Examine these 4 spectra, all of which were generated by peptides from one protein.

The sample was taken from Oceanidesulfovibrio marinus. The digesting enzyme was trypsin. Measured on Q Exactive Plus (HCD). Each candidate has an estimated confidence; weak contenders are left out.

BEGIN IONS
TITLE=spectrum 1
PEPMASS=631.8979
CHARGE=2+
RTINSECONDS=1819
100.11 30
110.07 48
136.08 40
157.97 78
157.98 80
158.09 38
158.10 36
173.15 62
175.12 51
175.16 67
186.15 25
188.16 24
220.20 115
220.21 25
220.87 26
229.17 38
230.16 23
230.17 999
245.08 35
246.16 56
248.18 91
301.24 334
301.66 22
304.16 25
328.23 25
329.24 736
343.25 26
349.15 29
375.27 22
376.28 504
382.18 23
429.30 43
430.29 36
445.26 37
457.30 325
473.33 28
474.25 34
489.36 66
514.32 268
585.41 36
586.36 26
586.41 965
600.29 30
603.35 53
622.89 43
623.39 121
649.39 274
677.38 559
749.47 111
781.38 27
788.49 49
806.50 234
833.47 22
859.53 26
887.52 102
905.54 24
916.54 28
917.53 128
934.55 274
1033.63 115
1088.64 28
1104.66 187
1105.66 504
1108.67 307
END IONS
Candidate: [+229.1629]-VQGYPLK[+229.1629] [99%]
Annotation:
- y1, 376.28
- y2, 489.36
- y3, 586.41
- y4, 749.47
- y5, 806.50
- y6, 934.55
- b1, 329.24
- b2, 457.30
- b3, 514.32
- b4, 677.38
- b6, 887.52
- y6-NH3, 917.53
- a1, 301.24
- a2, 429.30
- a4, 649.39
- a6, 859.53
- p-H2O²⁺, 622.89
- p-NH3²⁺, 623.39
- QGY internal, 349.15
- imm Y, 136.08
- cleaved tag, 230.17

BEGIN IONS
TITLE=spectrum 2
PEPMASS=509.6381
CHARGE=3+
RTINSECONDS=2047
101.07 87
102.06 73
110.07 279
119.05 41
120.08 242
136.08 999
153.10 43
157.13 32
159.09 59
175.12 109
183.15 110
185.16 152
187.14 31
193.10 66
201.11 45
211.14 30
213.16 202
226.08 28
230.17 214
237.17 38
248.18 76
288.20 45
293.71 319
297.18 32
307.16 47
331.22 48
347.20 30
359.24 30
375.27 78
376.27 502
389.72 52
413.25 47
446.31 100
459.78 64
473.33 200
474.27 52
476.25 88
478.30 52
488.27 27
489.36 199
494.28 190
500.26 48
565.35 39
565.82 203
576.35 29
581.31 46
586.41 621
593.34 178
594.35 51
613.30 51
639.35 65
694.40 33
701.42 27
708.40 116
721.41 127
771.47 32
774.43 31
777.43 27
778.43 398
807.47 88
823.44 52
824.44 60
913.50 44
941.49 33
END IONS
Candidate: [+229.1629]-TYVQGYPLK[+229.1629] [99%]
Annotation:
- y1, 376.27
- y2, 489.36
- y3, 586.41
- y3²⁺, 293.71
- b1, 331.22
- b2, 494.28
- b4, 721.41
- b5, 778.43
- b6, 941.49
- a3, 565.35
- a6, 913.50
- PL-CO internal, 183.15
- PL internal, 211.14
- imm Q, 101.07
- imm Y, 136.08
- cleaved tag, 230.17

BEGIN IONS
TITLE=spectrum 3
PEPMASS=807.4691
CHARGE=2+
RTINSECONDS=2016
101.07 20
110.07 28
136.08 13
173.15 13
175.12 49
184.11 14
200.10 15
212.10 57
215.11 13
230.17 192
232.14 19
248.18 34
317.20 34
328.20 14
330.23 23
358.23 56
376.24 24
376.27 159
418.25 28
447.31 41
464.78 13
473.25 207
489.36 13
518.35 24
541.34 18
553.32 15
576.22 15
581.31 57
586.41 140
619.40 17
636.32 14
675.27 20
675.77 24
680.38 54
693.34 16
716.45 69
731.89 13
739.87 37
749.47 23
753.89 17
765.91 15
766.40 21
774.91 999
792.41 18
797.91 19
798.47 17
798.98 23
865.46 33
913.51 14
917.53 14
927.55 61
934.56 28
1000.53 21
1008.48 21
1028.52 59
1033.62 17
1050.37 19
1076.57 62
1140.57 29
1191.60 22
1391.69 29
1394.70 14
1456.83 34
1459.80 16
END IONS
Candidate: [+229.1629]-STYVQGYPLK[+229.1629] [99%]
Annotation:
- y1, 376.27
- y2, 489.36
- y3, 586.41
- y4, 749.47
- y6, 934.56
- y7, 1033.62
- b1, 317.20
- b2, 418.25
- b3, 581.31
- b4, 680.38
- b6, 865.46
- b7, 1028.52
- y6-NH3, 917.53
- a3, 553.32
- a7, 1000.53
- p-H2O²⁺, 798.47
- imm Q, 101.07
- imm Y, 136.08
- cleaved tag, 230.17

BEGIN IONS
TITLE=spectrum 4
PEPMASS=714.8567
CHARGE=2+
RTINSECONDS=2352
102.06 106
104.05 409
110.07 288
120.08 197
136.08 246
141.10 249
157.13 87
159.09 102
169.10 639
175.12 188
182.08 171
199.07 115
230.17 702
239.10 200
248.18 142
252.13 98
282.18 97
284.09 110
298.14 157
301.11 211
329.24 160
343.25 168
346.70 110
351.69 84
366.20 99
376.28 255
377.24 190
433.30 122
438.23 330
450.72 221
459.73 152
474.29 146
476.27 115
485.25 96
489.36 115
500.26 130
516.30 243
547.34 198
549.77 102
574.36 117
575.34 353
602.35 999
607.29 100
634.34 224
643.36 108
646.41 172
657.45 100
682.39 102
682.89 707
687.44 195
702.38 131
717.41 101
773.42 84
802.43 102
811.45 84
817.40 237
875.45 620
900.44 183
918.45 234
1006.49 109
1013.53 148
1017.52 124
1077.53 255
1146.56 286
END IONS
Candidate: [+229.1629]-M[+15.9949]VVGQDMAIGY [99%]
Annotation:
- y1, 182.08
- y2, 239.10
- b2, 476.27
- b3, 575.34
- b6, 875.45
- b7, 1006.49
- b8, 1077.53
- b6-CH4SO, 811.45
- b8-CH4SO, 1013.53
- imm M, 104.05
- imm Y, 136.08
- cleaved tag, 230.17

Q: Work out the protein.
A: Bacteriocin (DQK91_03030, A0A6P1ZMJ8).

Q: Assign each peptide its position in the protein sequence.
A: STYVQGYPLK (183-192), TYVQGYPLK (184-192), VQGYPLK (186-192), MVVGQDMAIGY (224-234).

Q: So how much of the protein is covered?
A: 21/267 residues (8%).